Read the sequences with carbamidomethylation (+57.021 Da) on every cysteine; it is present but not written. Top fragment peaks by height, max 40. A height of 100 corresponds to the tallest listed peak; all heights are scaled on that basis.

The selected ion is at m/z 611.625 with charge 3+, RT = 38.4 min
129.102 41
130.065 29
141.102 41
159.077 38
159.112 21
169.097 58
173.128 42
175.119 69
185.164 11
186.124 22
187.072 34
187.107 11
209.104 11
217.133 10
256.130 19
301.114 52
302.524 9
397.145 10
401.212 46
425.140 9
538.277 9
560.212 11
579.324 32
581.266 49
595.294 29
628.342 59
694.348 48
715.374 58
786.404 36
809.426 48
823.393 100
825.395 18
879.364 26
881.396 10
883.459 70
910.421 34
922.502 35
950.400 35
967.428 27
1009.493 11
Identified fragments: 175.119: y1; 628.342: y5; 715.374: y6; 786.404: y7; 883.459: y8; 397.145: b4; 560.212: b5; 879.364: b8; 950.400: b9; 256.130: internal PAS
Putative IDs:
1. GSDHYFTAAPASPENLR, near certain
Monoisotopic mass: 1831.8489 Da
Backbone bonds with an ion: 8 of 16
Neutral mass: 1831.853 Da

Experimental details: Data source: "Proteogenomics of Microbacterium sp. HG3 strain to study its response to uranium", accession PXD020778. The biological source of the sample is Microbacterium sp. Sample conditions: strain: HG3. Proteins were digested with trypsin. Instrument of acquisition: Q Exactive HF.